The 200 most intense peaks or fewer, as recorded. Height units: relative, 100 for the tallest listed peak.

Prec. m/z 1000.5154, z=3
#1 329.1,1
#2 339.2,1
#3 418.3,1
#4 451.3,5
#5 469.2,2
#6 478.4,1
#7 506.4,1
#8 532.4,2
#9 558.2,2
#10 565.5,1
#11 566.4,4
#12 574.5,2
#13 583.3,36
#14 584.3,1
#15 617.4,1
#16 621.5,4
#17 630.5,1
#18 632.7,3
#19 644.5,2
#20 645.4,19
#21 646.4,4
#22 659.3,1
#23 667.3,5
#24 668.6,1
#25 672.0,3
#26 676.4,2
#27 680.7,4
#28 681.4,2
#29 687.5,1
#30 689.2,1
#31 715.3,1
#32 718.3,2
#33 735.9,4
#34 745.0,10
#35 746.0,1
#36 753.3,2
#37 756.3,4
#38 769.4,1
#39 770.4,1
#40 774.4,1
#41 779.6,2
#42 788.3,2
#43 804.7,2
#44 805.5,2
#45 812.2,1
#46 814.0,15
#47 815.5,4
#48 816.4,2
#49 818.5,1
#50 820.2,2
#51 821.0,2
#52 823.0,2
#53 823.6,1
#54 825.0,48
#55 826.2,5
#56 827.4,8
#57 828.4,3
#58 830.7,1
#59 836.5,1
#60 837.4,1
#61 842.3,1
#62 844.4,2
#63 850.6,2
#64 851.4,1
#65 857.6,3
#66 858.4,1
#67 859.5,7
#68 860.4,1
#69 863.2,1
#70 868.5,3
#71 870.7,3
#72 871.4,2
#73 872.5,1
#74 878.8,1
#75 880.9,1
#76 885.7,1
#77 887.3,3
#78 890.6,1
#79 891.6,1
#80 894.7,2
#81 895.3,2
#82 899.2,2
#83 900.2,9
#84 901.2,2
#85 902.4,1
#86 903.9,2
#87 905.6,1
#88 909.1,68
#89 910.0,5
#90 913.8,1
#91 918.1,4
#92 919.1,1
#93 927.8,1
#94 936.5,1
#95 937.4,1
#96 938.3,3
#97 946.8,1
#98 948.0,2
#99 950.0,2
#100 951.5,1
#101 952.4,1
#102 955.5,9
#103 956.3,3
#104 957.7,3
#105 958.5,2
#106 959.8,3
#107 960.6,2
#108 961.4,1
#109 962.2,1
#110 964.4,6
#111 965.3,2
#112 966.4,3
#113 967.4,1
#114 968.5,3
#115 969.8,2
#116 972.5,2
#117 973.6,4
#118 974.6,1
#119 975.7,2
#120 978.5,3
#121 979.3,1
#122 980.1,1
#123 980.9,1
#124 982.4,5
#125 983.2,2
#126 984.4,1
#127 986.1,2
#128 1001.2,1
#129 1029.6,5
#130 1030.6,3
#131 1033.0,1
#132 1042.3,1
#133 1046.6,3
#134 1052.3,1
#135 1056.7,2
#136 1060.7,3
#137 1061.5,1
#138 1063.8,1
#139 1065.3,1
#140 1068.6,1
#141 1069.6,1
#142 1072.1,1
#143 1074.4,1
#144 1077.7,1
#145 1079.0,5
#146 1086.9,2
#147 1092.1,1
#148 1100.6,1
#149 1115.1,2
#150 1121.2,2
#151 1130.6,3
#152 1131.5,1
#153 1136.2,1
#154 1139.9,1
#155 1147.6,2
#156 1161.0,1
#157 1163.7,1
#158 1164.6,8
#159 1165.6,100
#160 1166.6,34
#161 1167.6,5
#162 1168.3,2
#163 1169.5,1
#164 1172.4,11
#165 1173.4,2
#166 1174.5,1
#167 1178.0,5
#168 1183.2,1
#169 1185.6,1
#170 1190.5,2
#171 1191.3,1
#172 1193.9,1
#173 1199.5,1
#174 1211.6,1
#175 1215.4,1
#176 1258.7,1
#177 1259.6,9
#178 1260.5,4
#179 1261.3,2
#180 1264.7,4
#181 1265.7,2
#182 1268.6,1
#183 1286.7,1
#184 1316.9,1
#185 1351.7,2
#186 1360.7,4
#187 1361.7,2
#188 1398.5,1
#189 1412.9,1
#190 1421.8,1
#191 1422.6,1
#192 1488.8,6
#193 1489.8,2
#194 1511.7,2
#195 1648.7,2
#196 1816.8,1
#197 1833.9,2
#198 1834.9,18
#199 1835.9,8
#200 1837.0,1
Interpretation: (+304.21)-LNIPDTATETQC(+57.02)SVPIQC(+57.02)TDK(+304.21) (99%)
Chemical formula: C114[13C]14H213N29[15N]4O44S2
Theoretical neutral mass: 2998.5237 Da
Source protein: TRAF family member-associated NF-kappa-B activator (TANK, Q92844)
Location: 166-186
Organism: Homo sapiens
Measured neutral mass: 2998.524 Da
Peaks accounted for: y7 at 1165.6, b14-H2O(2+) at 909.1, b12(2+) at 825.0, y7(2+) at 583.3, y7 iso1 at 1166.6, b3 at 645.4, b14 at 1834.9, b11(2+) at 745.0, b9 at 1259.6, y5 at 955.5, b14 iso1 at 1835.9, y4 at 827.4, b13-H2O(2+) at 859.5, b11 at 1488.8, b7 at 1029.6, y3 at 667.3, y18(2+) at 1178.0, y1 at 451.3, b10 at 1360.7, b9 iso1 at 1260.5, y8 at 1264.7, y2 at 566.4, b3 iso1 at 646.4, b11-H2O(2+) at 735.9, b14(2+) at 918.1, y10(2+) at 756.3, b10-H2O(2+) at 672.0, y5 iso1 at 956.3, b8 at 1130.6, y4 iso1 at 828.4, b13(2+) at 868.5, b7 iso1 at 1030.6, b15(2+) at 966.4, b5 at 857.6, y9 at 1351.7, y7-H2O at 1147.6, b2 at 532.4, y9(2+) at 676.4, b11 iso1 at 1489.8, y8 iso1 at 1265.7, b10 iso1 at 1361.7, b8 iso1 at 1131.5, b5 iso1 at 858.4

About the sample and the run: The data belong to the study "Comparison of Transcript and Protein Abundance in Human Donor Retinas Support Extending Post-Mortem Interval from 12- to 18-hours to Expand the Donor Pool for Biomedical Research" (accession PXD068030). Sample: Homo sapiens. Conditions of this sample: material: retina (macular punch inferior to fovea); mixed in multiplex: post-mortem interval 12 h and 18 h, 7 donors; fraction: high pH fraction 26% acetonitrile. The proteins had been digested by trypsin. For these measurements the instrument was Orbitrap Eclipse and fragmentation was done by CID. MS2 resolution: low (0.5 m/z tolerance).